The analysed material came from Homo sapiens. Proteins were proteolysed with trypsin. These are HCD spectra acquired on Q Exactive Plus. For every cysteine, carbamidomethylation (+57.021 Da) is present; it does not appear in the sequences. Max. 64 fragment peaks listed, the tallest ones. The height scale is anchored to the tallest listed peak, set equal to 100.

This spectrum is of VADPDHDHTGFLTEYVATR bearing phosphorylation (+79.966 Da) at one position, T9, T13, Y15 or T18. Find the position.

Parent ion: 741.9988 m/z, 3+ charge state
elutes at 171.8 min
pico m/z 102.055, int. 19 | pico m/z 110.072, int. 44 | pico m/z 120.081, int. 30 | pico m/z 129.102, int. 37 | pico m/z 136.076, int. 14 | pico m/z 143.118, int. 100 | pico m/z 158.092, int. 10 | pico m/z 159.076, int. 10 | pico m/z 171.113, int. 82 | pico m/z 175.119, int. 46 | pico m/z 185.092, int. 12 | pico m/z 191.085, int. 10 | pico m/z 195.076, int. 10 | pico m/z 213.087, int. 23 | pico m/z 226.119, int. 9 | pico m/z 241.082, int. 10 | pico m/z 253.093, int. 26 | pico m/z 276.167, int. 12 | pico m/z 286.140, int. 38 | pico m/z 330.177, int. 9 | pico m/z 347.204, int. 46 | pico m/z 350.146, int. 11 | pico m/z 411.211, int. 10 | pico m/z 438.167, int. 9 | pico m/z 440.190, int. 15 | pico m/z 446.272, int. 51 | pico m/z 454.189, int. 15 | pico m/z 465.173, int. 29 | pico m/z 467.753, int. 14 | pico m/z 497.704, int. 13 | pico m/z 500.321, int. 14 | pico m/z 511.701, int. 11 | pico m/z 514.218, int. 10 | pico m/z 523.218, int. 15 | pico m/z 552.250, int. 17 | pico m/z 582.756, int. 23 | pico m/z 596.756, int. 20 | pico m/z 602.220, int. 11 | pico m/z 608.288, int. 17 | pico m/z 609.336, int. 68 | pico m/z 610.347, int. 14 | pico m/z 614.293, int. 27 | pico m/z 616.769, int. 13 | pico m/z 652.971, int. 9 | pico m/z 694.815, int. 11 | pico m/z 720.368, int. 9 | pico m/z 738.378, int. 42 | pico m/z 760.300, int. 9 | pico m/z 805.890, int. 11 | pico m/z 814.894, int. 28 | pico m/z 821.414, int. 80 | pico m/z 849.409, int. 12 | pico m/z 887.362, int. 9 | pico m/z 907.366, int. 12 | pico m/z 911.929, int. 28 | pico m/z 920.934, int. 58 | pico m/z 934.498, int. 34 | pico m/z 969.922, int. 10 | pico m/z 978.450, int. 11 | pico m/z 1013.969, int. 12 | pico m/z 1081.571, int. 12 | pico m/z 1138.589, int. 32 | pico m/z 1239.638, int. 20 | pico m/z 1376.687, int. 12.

The ion evidence from y5 at 609.336 and y6 at 738.378 matches a modified T13 and not a modification on Y15. T13, not T9, is consistent with b10^2+ at 523.218 and b11^2+ at 596.756. Putting the modification on T13 matches y3 at 347.204, y4 at 446.272 and y5 at 609.336; putting it on T18 does not. Site: T13. Peptide: VADPDHDHTGFLT[+79.9663]EYVATR.

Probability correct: 0.99
Fragment annotation: 175.119 y1 | 276.167 y2 | 347.204 y3 | 446.272 y4 | 609.336 y5 | 738.378 y6 | 969.922 y16^2+ | 171.113 b2 | 286.140 b3 | 887.362 b8 | 523.218 b10^2+ | 596.756 b11^2+ | 158.092 y1-NH3 | 330.177 y3-NH3 | 720.368 y6-H2O | 821.414 y7-H3PO4 | 411.211 y7-H3PO4^2+ | 934.498 y8-H3PO4 | 467.753 y8-H3PO4^2+ | 1081.571 y9-H3PO4 | 1138.589 y10-H3PO4 | 1239.638 y11-H3PO4 | 1376.687 y12-H3PO4 | 814.894 y14-H3PO4^2+ | 920.934 y16-H3PO4^2+ | 978.450 y17-H3PO4^2+ | 1013.969 y18-H3PO4^2+ | 514.218 b10-H2O^2+ | 694.815 b13-H3PO4^2+ | 143.118 a2 | 159.076 internal-TG | 185.092 internal-DP-CO | 213.087 internal-DP | 253.093 internal-DH | 350.146 internal-PDH | 465.173 internal-DPDH | 102.055 imm E | 110.072 imm H | 120.081 imm F | 136.076 imm Y